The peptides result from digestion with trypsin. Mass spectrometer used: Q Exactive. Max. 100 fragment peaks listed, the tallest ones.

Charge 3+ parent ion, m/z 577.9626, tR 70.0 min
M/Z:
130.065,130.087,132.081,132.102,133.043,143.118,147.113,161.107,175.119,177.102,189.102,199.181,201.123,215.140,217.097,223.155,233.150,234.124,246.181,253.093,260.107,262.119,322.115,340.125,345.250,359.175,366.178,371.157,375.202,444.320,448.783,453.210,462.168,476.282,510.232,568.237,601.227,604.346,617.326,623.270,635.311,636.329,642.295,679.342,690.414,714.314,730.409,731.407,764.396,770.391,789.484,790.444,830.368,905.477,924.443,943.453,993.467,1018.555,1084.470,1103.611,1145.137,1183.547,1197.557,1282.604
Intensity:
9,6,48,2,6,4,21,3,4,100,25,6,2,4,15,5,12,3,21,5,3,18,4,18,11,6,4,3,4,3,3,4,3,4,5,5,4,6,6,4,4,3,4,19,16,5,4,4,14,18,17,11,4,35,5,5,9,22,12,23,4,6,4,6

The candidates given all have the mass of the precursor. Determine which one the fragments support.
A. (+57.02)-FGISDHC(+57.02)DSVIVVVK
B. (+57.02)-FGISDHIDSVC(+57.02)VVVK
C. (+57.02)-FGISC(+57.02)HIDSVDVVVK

B, sequence (+57.02)-FGISDHIDSVC(+57.02)VVVK.

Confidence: good
Assignments: 130.087 (y1-NH3) | 133.043 (imm(C(cam))) | 147.113 (y1) | 177.102 (a1) | 201.123 (int(IS)) | 234.124 (a2) | 246.181 (y2) | 253.093 (int(DH)) | 260.107 (int(VC(+57.02))) | 262.119 (b2) | 322.115 (int(SDH-H2O)) | 340.125 (int(SDH)) | 345.250 (y3) | 359.175 (int(VC(+57.02)V)) | 366.178 (int(DHI)) | 375.202 (b3) | 444.320 (y4) | 453.210 (int(ISDH)) | 462.168 (int(DSVC(+57.02))) | 604.346 (y5) | 679.342 (y12(2+)) | 714.314 (b6) | 764.396 (y14(2+)) | 790.444 (y7) | 905.477 (y8) | 1018.555 (y9)